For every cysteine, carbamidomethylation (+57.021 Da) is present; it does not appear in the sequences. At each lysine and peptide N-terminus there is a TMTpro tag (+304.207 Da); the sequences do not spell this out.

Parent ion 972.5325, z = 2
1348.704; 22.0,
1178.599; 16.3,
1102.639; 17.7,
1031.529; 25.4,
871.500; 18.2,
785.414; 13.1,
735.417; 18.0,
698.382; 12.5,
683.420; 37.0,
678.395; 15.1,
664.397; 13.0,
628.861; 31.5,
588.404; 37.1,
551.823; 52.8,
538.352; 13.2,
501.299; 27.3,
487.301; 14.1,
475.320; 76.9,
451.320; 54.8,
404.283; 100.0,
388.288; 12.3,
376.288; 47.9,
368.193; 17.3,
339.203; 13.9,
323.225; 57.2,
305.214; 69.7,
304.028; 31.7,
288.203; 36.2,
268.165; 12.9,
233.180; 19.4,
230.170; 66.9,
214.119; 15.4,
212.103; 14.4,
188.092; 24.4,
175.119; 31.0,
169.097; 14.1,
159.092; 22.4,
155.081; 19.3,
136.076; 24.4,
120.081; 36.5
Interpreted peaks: y1 +K = 451.320, y2 +S = 538.352, y3 +C = 698.382, y4 +S = 785.414, b1 +V = 404.283, b2 +A = 475.320, b3 +L = 588.404, a1 = 376.288, immonium F = 120.081, immonium Y = 136.076, intact tag = 305.214
Proposed peptides:
  VALFGGFYSCSK - 0.99
Calculated mass: 1943.0472 Da
Explained intensity: 40%
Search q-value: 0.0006

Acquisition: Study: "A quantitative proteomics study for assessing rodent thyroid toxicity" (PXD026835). The specimen is from Rattus norvegicus. Experimental condition: strain: Wistar (RjHan:WI), male; material: liver; fraction: 1. Proteins were subjected to digestion with trypsin. The peptide ions were fragmented by HCD; the mass spectrometer was Q Exactive HF.